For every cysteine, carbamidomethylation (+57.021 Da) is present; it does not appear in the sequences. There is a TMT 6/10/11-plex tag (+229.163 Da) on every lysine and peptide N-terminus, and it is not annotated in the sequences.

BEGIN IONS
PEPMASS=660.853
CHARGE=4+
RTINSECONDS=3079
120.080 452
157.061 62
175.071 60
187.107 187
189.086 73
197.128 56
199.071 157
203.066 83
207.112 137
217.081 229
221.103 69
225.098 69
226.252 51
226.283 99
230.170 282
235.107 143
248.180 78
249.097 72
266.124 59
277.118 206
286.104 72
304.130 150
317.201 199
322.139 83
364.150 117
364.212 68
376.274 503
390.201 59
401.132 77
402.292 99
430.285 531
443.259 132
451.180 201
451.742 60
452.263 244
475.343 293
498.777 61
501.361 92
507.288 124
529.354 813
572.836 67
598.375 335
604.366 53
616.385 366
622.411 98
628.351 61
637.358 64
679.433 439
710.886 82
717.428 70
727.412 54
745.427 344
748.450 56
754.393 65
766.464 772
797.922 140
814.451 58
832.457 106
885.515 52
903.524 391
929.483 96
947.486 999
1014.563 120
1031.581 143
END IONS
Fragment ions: 376.274 y1; 475.343 y2; 622.411 y3; 679.433 y4; 766.464 y5; 903.524 y6; 452.263 y6++; 1031.581 y7; 572.836 y8++; 637.358 y9++; 710.886 y10++; 797.922 y12++; 317.201 b1; 430.285 b2; 529.354 b3; 616.385 b4; 745.427 b5; 832.457 b6; 947.486 b7; 748.450 y5-H2O; 885.515 y6-H2O; 443.259 y6-H2O++; 1014.563 y7-NH3; 507.288 y7-H2O++; 628.351 y9-H2O++; 598.375 b4-H2O; 727.412 b5-H2O; 814.451 b6-H2O; 929.483 b7-H2O; 402.292 a2; 501.361 a3; 717.428 a5; 157.061 internal SS-H2O; 175.071 internal SS; 187.107 internal VS; 189.086 internal SE-CO; 199.071 internal SE-H2O; 203.066 internal SD; 207.112 internal SF-CO; 217.081 internal SE; 225.098 internal HS; 235.107 internal SF; 266.124 internal QH; 277.118 internal FE; 304.130 internal SSF-H2O; 322.139 internal SSF; 364.150 internal SFE; 390.201 internal FEI; 451.180 internal SSFE; 120.080 imm(F); 230.170 tag ion
Top hit: SIVSESDVSSFEIQHSGFVK
Confidence: near certain
Next best: none found
Modifications: only the fixed ones
Share of listed intensity explained: 92%
Backbone bonds with an ion: 18 of 19
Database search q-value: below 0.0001
Neutral mass: 2639.383 Da

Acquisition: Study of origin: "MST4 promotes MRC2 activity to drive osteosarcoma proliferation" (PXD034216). Species of origin: Homo sapiens. The sample: strain: SaOS-2; material: osteosarcoma cells; tmt mix: MST4 overexpression and empty vector control, three replicates each. Proteins were cut into peptides with trypsin. These are HCD spectra acquired on Orbitrap Fusion.